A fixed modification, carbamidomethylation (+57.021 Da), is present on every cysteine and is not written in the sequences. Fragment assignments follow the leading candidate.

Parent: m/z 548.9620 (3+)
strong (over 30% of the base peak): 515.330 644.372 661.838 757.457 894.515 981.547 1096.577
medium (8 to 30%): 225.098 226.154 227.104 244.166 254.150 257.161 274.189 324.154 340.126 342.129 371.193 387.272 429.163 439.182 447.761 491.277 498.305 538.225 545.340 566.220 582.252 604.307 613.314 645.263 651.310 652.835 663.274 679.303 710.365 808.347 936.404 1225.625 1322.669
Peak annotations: y2 +VR at 274.189, y3 +I at 387.272, y4 +Q at 515.330, y5 +E at 644.372, y6 +L at 757.457, y7 +H at 894.515, y7^2 at 447.761, y8 +S at 981.547, y8^2 at 491.277, y9 +D at 1096.577, y10 +E at 1225.625, y10^2 at 613.314, y11 +P at 1322.669, y11^2 at 661.838, y12^2 +P at 710.365, b2 +PK at 226.154, y2-NH3 at 257.161, y4-NH3 at 498.305, y10-H2O^2 at 604.307, y11-H2O^2 at 652.835, b6-NH3^2 at 324.154, int. SH at 225.098, int. PE at 227.104, int. DSH at 340.126, int. PED at 342.129, int. LEQ at 371.193, int. PEDS at 429.163, int. PPED at 439.182, int. PEDSH at 566.220, int. PPEDSH at 663.274, int. PEDSHL at 679.303
Possible peptides:
1. PKPPEDSHLEQIVR - 99%
Mods: none | Formula: C72H117N21O23 | Monoisotopic mass: 1643.8631 Da | Error: +0.6 ppm | Explained intensity: 87% | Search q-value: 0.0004 | Peptide ends: one end was not made by the enzyme

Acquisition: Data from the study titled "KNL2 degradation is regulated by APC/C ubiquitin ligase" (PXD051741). Sampled organism(s): Arabidopsis thaliana. Experimental condition: extract: IgG bead affinity purification, in-gel tryptic digest. The proteins underwent trypsin digestion. The measurements were made on maXis.